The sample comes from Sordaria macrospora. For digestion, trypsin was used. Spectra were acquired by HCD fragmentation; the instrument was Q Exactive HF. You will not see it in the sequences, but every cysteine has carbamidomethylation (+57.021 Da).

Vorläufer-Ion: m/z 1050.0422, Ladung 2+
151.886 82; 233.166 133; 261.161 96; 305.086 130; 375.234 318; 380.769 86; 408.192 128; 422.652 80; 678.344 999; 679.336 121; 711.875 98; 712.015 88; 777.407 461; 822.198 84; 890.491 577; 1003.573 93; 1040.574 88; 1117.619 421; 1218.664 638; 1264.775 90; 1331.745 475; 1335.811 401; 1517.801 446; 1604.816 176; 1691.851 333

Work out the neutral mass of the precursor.
2098.070 Da, found by subtracting 1.00728 from the m/z and multiplying the difference by 2.

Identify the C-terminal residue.
R (arginine).

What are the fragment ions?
{"a2": 233.17, "b2": 261.16, "y3": 375.23, "b3": 408.19, "y6": 678.34, "y7": 777.41, "y8": 890.49, "y9": 1003.57, "y10": 1117.62, "y11": 1218.66, "y12": 1331.75, "y14": 1517.80}

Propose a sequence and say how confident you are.
FLM[+15.9949]SSGELTNILVSTDVTR (confident)

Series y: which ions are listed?
y3, y6, y7, y8, y9, y10, y11, y12 and y14.